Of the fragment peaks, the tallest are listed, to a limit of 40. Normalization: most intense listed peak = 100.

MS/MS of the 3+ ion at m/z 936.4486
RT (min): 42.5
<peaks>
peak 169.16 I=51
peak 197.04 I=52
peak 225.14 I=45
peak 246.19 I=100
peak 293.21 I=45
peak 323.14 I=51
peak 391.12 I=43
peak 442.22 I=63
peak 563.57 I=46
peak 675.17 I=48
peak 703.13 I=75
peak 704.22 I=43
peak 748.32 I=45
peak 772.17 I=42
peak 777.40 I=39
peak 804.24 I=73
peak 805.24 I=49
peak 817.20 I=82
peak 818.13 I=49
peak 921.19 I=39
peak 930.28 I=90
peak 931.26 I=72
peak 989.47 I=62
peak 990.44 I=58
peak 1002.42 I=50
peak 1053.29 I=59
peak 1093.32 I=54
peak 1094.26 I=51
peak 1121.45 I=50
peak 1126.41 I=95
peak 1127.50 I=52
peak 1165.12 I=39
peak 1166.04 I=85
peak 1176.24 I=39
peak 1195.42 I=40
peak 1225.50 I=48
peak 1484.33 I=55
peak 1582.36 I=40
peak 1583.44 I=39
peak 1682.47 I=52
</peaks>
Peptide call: ADYESHNLYTC[Carbamidomethyl]EVVHK[Carbamidomethyl]TSSSPVVK
Match probability: 60%
Close rivals: ADYESHNLYTC[Carbamidomethyl]EVVH[Carbamidomethyl]KTSSSPVVK, probability 30%
The fragments leave the site open.
Fragment annotation, taking the likeliest candidate:
<peaks>
peak 169.16 I=51 = none
peak 197.04 I=52 = none
peak 225.14 I=45 = none
peak 246.19 I=100 = y_2+
peak 293.21 I=45 = none
peak 323.14 I=51 = none
peak 391.12 I=43 = none
peak 442.22 I=63 = y_4+
peak 563.57 I=46 = none
peak 675.17 I=48 = none
peak 703.13 I=75 = b_6+
peak 704.22 I=43 = b_6+ iso1
peak 748.32 I=45 = y_19+++
peak 772.17 I=42 = none
peak 777.40 I=39 = none
peak 804.24 I=73 = y_8+
peak 805.24 I=49 = y_8+ iso1
peak 817.20 I=82 = b_7+
peak 818.13 I=49 = b_7+ iso1
peak 921.19 I=39 = none
peak 930.28 I=90 = b_8+
peak 931.26 I=72 = none
peak 989.47 I=62 = y_9+
peak 990.44 I=58 = none
peak 1002.42 I=50 = b_16++
peak 1053.29 I=59 = y_18++ or b_17++
peak 1093.32 I=54 = b_9+
peak 1094.26 I=51 = none
peak 1121.45 I=50 = y_19++
peak 1126.41 I=95 = y_10+
peak 1127.50 I=52 = y_10+ iso1
peak 1165.12 I=39 = y_20++
peak 1166.04 I=85 = none
peak 1176.24 I=39 = none
peak 1195.42 I=40 = none
peak 1225.50 I=48 = y_11+
peak 1484.33 I=55 = none
peak 1582.36 I=40 = none
peak 1583.44 I=39 = none
peak 1682.47 I=52 = none
</peaks>

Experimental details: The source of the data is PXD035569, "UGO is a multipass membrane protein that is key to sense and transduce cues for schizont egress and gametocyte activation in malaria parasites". The biological source of the sample is Plasmodium berghei ANKA. The study examines how the guanylyl cyclase GCα is regulated in Plasmodium berghei, identifying membrane cofactors UGO and SLF needed for schizont egress and gametocyte stimulation. Co-immunoprecipitations from purified gametocytes were analysed by mass spectrometry to find GCα interaction partners. Sample conditions: strain: ANKA; material: purified gametocytes; extract: co-immunoprecipitation, on-bead trypsin digest. The enzyme used for digestion was trypsin. Recorded on Orbitrap Fusion Lumos. The fragment scans are low resolution (about ±0.5 m/z).